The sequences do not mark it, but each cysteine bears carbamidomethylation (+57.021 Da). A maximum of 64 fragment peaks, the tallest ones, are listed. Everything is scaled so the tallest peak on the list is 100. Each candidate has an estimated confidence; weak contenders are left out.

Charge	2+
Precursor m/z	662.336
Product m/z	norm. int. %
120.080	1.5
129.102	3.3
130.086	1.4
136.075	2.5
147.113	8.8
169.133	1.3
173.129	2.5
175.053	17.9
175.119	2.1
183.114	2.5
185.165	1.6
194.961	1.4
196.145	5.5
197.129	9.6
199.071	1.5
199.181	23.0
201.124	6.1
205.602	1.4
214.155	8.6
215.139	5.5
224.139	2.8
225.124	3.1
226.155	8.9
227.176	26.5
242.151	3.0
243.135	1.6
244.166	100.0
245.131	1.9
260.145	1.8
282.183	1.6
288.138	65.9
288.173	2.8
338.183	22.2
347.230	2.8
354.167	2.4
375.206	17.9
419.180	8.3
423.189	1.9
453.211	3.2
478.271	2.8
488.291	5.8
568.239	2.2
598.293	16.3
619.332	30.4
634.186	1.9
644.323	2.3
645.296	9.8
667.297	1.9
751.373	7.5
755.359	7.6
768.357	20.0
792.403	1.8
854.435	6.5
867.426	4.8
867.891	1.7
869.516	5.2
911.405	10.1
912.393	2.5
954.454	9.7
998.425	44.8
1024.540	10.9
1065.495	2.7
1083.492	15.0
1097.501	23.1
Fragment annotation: 147.113 y1 +K; 347.230 y3 +SI; 478.271 y4 +M; 751.373 y7 +SAD; 911.405 y8 +C; 998.425 y9 +S; 1097.501 y10 +V; 227.176 b2 +LL; 129.102 y1-H2O; 130.086 y1-NH3; 199.181 a2
Rank 1: LLVSCSADMSIK
Confidence in the match: 0.99
Modifications: only the fixed ones; Formula: C55H98N14O19S2; Calculated mass: 1322.6574 Da; Intensity explained: 24%; Observed mass: 1322.657 Da; Residues whose order the peaks leave open: S6-D8, S10-I11

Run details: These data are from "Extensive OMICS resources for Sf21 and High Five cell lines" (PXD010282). The study covers Spodoptera frugiperda and Trichoplusia ni. Recorded for this sample: strain: High Five; material: cells; extract: tryptic peptides, high pH reversed-phase prefractionated; method: MaxQuant Andromeda peak list, HCD FTMS. enzyme=trypsin. Multiply charged fragments may be listed at their singly charged m/z, since the data were charge-deconvoluted.